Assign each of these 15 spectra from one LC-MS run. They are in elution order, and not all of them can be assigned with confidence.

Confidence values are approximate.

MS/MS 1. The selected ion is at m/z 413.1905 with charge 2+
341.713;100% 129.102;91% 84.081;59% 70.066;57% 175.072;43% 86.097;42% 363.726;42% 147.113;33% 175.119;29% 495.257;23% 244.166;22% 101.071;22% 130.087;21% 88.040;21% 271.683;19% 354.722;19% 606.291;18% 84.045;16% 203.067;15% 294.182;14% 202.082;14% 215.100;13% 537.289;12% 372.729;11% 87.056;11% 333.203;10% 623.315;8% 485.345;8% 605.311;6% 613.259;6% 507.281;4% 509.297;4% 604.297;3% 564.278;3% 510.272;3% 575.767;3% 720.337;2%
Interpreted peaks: 84.045 -> immonium Q-17, 84.081 -> immonium K-17, 87.056 -> immonium N, 88.040 -> a(1), 101.071 -> immonium Q, 129.102 -> y(1)-18, 130.087 -> y(1)-17, 147.113 -> y(1), 175.072 -> a(2), 203.067 -> b(2), 294.182 -> y(2), 495.257 -> y(4), 605.311 -> y(5)-18, 606.291 -> y(5)-17, 623.315 -> y(5)
First choice: DSQSNFK [75%]

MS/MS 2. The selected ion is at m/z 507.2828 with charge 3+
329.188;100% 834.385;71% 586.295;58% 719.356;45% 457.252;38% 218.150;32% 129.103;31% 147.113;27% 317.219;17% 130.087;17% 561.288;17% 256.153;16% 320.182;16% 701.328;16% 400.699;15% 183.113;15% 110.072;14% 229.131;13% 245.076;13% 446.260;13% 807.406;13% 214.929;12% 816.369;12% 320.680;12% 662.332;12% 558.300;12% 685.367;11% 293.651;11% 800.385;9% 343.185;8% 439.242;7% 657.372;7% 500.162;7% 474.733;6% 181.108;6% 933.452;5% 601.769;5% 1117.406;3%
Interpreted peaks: none made
First choice: not identified
Seems to contain ions of: RKGDEVDGTDEVAK, charge 3, m/z 506.92; its peaks: 147.113 -> y(1), 218.150 -> y(2), 317.219 -> y(3), 446.260 -> y(4), 457.252 -> b(4), 561.288 -> y(5), 586.295 -> b(5), 662.332 -> y(6), 685.367 -> b(6), 719.356 -> y(7), 800.385 -> b(7), 834.385 -> y(8), 933.452 -> y(9)

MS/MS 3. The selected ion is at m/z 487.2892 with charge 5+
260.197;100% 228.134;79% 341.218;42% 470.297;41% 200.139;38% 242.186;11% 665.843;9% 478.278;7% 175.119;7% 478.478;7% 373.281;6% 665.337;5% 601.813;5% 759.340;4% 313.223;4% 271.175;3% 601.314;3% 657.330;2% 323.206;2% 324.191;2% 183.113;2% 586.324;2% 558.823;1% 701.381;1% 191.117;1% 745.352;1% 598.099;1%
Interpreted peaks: none made
First choice: unidentified

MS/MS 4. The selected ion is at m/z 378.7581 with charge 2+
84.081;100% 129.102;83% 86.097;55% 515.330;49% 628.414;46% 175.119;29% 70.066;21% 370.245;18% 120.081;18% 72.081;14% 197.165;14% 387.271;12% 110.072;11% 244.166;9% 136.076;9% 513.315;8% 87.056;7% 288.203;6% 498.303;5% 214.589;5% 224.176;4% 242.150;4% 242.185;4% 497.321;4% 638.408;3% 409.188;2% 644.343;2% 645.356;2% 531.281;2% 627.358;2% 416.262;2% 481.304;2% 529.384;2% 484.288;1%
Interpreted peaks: 72.081 -> immonium V, 84.081 -> immonium K-17, 86.097 -> immonium L/I, 175.119 -> y(1), 224.176 -> b(2)-18, 242.150 -> internal-LGA, 242.185 -> b(2), 370.245 -> p-17(2+), 498.303 -> y(5)-17, 515.330 -> y(5), 628.414 -> y(6)
First choice: KILGAVR [50%]

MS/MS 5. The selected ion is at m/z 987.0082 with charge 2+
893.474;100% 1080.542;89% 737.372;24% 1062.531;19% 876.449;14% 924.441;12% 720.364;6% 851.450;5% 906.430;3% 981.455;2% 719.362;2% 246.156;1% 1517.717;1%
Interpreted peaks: none made
First choice: no peptide assigned

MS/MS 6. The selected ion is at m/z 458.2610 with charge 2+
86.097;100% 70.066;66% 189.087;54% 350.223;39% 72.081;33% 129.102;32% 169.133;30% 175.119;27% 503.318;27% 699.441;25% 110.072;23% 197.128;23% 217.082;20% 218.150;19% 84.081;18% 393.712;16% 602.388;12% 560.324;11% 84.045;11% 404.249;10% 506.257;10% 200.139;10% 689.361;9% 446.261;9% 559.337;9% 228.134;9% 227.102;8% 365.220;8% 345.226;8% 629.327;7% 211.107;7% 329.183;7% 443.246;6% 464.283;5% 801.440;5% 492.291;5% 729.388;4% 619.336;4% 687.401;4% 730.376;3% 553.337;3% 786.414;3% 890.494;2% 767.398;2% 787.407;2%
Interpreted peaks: none made
First choice: unknown

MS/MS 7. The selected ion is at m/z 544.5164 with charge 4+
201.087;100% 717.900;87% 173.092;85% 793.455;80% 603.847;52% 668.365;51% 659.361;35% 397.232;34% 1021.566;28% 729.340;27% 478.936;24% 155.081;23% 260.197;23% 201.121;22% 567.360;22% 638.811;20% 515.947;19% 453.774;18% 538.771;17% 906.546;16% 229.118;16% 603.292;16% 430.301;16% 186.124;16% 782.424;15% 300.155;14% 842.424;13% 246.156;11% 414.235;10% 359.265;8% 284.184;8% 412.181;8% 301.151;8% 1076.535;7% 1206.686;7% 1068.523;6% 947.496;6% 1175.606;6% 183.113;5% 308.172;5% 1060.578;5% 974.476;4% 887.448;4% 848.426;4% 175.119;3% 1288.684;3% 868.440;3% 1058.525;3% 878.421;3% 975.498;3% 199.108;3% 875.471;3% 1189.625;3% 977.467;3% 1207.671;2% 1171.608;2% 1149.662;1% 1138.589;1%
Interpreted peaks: none made
First choice: not identified

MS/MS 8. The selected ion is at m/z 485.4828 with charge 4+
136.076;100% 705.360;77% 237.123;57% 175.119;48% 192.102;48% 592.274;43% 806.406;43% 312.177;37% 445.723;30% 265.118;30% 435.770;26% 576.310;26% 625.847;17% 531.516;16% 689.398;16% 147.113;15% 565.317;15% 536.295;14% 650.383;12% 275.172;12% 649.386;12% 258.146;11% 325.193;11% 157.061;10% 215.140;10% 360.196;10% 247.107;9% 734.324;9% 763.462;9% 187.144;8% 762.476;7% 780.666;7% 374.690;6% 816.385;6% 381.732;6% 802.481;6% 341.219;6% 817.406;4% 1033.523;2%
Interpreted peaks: 175.119 -> y(1), 360.196 -> y(3), 374.690 -> b(6)(2+), 734.324 -> y(7), 1033.523 -> b(9)
First choice: HREDIPLDGTAGGMEGQR [45%]

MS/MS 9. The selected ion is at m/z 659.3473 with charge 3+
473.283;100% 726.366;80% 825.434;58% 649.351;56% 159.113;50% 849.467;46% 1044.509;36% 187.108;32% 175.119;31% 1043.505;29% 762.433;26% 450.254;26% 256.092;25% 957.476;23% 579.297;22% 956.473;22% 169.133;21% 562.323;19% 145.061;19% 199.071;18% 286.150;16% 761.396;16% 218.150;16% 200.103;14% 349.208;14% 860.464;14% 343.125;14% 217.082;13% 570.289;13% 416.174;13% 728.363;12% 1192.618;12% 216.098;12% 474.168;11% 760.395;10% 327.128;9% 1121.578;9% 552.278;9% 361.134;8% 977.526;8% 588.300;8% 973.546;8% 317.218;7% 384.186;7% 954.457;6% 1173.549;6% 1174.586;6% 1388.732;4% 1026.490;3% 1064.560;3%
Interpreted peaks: none made
First choice: unknown

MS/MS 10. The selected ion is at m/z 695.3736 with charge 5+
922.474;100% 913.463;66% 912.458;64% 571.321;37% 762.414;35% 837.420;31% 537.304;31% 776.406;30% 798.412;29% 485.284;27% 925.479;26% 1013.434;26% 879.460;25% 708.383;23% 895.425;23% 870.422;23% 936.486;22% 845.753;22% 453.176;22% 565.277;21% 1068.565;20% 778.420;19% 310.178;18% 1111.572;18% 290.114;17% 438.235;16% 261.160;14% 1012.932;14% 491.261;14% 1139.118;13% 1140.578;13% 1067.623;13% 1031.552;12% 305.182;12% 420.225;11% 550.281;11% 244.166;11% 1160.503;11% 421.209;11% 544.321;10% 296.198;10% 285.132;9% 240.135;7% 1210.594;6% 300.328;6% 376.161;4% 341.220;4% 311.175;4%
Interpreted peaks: 296.198 -> internal-PVV, 310.178 -> y(2), 376.161 -> internal-NNF, 420.225 -> y(3)-18, 421.209 -> y(3)-17, 438.235 -> y(3), 537.304 -> y(4), 798.412 -> y(6), 895.425 -> y(7)-17, 912.458 -> y(7), 913.463 -> y(7) 13C, 1068.565 -> y(9), 1139.118 -> b(21)(2+)
First choice: GKPVVEGSLEKKPPFEKPSIEQGVNNFVQYK [60%]

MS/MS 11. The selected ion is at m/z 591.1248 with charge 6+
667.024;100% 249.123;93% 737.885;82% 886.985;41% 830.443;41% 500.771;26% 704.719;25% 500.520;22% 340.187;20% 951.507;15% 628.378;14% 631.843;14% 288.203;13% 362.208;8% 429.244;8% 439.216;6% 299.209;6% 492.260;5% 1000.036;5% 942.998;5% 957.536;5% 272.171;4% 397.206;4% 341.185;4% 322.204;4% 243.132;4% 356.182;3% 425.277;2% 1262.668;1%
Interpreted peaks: none made
First choice: unassigned

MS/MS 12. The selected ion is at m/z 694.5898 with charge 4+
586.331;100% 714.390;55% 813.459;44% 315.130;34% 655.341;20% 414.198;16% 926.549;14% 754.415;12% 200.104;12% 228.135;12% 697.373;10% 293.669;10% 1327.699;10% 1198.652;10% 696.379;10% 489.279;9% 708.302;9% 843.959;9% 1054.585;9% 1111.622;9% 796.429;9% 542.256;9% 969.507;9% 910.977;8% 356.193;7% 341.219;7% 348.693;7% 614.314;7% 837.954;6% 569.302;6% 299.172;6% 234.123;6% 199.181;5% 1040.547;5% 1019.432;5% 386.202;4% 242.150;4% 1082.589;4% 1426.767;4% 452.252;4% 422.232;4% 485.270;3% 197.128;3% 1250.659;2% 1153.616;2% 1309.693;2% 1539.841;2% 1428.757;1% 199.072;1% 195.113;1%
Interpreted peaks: none made
First choice: unassigned

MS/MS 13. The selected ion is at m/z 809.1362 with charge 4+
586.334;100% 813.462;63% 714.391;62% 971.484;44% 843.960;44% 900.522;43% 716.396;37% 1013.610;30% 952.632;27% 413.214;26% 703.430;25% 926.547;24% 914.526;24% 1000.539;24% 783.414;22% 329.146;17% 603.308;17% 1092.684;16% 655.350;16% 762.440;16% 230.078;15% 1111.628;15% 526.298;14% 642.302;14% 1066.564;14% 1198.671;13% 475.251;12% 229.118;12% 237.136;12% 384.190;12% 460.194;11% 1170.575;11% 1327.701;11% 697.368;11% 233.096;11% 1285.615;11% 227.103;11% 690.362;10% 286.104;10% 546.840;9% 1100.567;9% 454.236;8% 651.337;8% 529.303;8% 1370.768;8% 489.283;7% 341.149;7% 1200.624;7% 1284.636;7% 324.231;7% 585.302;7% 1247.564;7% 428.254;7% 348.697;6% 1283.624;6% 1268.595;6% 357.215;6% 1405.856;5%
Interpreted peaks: none made
First choice: none found

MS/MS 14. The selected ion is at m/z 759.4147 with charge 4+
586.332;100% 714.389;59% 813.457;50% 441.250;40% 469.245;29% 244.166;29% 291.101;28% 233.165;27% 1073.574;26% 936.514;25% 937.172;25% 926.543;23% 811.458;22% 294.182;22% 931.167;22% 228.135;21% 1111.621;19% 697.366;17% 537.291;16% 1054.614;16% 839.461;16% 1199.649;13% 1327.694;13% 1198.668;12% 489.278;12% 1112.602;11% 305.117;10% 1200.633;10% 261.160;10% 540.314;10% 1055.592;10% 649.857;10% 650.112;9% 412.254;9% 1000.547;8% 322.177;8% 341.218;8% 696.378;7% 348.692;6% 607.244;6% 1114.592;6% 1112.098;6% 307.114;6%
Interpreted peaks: none made
First choice: not identified

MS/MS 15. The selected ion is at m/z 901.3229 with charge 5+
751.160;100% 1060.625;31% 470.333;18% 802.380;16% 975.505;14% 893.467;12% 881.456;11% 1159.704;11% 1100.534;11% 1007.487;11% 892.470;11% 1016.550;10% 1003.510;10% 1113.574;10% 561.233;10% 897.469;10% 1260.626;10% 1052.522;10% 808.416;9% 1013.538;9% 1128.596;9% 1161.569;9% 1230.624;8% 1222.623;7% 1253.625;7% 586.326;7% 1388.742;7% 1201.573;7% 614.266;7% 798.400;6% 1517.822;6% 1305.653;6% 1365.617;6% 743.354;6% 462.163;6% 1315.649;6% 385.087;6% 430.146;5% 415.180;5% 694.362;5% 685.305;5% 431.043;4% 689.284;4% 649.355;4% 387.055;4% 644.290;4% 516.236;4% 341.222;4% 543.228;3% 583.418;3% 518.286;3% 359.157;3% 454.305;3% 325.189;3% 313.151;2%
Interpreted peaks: none made
First choice: no reliable match

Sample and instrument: Species of origin: Mus musculus. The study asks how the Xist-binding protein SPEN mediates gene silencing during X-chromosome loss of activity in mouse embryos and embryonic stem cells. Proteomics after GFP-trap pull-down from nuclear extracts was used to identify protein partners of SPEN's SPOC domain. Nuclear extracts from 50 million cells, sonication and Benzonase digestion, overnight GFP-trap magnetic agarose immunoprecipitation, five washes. Experimental condition: material: nuclear extract; extract: GFP-trap immunoprecipitate. The digest was prepared with trypsin. The instrument was Q Exactive HF-X, and the fragmentation method was HCD.